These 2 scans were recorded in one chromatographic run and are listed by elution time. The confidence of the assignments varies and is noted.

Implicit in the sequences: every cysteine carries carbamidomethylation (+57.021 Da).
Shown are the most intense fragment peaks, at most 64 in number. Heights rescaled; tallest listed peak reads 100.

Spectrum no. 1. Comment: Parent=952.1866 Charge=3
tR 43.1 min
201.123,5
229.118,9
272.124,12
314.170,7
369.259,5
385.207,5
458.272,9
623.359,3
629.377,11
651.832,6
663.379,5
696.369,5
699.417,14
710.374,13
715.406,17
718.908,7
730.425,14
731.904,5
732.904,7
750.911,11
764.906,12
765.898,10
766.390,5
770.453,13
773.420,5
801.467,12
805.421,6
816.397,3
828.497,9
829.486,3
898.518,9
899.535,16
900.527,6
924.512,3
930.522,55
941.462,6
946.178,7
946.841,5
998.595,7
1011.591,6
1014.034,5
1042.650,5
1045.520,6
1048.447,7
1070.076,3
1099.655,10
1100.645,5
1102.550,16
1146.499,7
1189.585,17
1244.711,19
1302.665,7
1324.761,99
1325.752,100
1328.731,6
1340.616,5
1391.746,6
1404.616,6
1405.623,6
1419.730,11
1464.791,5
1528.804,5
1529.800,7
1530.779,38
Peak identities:
mz,ion
369.259,b_3
385.207,int(SIPS)
458.272,y_4
663.379,y_13++
696.369,b_13++
699.417,b_7-H2O
715.406,y_7
731.904,y_14++
764.906,b_14++
773.420,y_15-CH4SO++
805.421,y_15++
828.497,y_8
899.535,y_9
930.522,parent-CH4SO+++
946.178,parent-NH3+++
998.595,y_10
1042.650,b_10
1070.076,b_20++
1099.655,y_11
1244.711,b_12
1325.752,y_13
1391.746,b_13
1528.804,b_14
1529.800,b_14 isotope
Peptide call: VLRPGGHLVISDM(+15.99)HPETVALGSIPSVR picked at isotope +1 - 90%
Bonds covered: 11 of 26; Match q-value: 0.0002; Source protein: Methyltransferase (FRAAL5015, Q0RFT6); Measured neutral mass: 2853.538 Da (M+1 peak)

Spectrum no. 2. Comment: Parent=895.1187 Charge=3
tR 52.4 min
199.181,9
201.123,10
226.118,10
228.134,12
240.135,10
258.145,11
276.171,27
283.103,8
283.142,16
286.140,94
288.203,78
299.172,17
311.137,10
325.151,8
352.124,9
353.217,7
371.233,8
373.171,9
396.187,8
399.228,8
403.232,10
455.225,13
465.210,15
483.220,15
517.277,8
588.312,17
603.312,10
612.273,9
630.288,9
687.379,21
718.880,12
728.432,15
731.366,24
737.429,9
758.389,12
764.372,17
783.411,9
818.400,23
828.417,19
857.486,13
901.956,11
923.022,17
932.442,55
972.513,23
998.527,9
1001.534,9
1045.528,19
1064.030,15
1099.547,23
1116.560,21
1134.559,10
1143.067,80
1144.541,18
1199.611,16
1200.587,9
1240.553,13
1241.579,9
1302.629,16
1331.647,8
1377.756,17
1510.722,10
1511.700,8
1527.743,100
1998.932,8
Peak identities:
mz,ion
201.123,int(LS)
226.118,int(PQ)
228.134,int(IN)
258.145,a_3
276.171,int(FK)
283.103,int(AN(-17.03)GG)
283.142,int(PQG)
286.140,b_3
288.203,y_2
299.172,int(AIN)
325.151,int(N(-17.03)GGI)
399.228,b_4
403.232,y_3
483.220,int(PQGEA)
603.312,y_5
731.366,y_7
764.372,y_15++
818.400,y_8
828.417,y_16++
901.956,y_17++
932.442,y_9
1045.528,y_10
1064.030,y_21++
1099.547,y_22++
1116.560,y_11
1134.559,y_23-NH3++
1143.067,y_23++
1199.611,y_24++
1302.629,y_13
1510.722,y_15-NH3
1527.743,y_15
Peptide call: GDLLSAN(-17.03)GGIFKPQGEAINSGAAEDIR - 70% or something else - 30%
Measured neutral mass: 2682.334 Da

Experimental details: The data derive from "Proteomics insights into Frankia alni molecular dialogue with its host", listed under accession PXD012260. Source organism: Frankia alni ACN14a. The sample: strain: ACN14a. Digestion protease: trypsin. Acquisition was done on Q Exactive.